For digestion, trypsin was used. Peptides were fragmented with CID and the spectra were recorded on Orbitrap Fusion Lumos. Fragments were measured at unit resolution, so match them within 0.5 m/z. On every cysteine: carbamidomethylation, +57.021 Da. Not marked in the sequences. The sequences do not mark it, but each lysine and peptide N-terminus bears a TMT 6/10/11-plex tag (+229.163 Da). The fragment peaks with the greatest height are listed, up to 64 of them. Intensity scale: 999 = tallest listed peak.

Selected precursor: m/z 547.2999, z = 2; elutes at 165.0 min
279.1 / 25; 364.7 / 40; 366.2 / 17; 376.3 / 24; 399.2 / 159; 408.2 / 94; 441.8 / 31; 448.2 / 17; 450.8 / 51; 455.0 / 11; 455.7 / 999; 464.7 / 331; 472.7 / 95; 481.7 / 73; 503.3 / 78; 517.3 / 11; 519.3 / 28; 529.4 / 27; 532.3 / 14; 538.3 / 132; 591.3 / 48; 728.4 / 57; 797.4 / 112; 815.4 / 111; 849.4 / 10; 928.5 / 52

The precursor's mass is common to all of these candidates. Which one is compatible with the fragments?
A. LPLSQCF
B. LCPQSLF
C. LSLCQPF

B, peptide LCPQSLF.

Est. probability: 99%
Labelled peaks: 538.3 is prec-H2O(2+); 797.4 is b(5)-H2O; 815.4 is b(5); 503.3 is b(2); 728.4 is b(4); 928.5 is b(6); 591.3 is y(5); 279.1 is y(2); 366.2 is y(3)